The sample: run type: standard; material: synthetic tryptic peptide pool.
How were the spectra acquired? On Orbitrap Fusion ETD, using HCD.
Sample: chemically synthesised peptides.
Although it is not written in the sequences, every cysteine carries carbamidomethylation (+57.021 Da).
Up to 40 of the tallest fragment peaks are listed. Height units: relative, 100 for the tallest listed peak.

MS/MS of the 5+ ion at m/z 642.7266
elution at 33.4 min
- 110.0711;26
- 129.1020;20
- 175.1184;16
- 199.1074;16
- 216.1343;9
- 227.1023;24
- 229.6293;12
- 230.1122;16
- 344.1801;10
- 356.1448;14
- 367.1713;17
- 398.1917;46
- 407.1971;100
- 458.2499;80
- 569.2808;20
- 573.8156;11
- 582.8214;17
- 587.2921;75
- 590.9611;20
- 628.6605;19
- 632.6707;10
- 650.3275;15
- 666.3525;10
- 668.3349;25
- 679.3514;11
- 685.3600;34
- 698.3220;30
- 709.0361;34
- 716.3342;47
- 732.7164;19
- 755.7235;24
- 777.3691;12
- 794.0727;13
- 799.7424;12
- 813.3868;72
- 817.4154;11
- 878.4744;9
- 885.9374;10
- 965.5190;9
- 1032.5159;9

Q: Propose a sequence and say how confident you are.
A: TQHTSLPLSKAPENEHLLGAASNPEEPWR
Assignment confidence: 99%

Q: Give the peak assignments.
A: [(110.0711, "Imm-H"), (175.1184, "y(1)"), (199.1074, "internal PE-CO"), (216.1343, "internal SK"), (227.1023, "internal PE"), (229.6293, "y(3)++"), (230.1122, "b(2)"), (356.1448, "internal PEE"), (367.1713, "b(3)"), (398.1917, "y(6)-H2O++"), (407.1971, "y(6)++"), (458.2499, "y(3)"), (569.2808, "y(15)+++"), (573.8156, "b(11)-H2O++"), (582.8214, "b(11)++"), (587.2921, "y(4)"), (590.9611, "b(16)+++"), (628.6605, "b(17)+++"), (666.3525, "b(18)+++"), (668.3349, "b(6)"), (685.3600, "b(19)+++"), (698.3220, "y(5)-H2O"), (709.0361, "b(20)+++"), (716.3342, "y(5)"), (732.7164, "b(21)+++"), (799.7424, "b(23)+++"), (813.3868, "y(6)"), (817.4154, "b(15)++"), (878.4744, "b(8)"), (885.9374, "b(16)++")]

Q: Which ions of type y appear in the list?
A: y1, y3, y4, y5, y6 and y15.

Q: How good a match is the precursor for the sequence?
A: The calculated m/z is 642.7253, so the error is +2.0 ppm.

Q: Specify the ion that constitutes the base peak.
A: Peak m/z 407.1971 -> y(6)++: the last 6 residues (PEEPWR), charge 2+.

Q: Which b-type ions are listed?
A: b2, b3, b6, b8, b11, b15, b16, b17, b18, b19, b20, b21 and b23.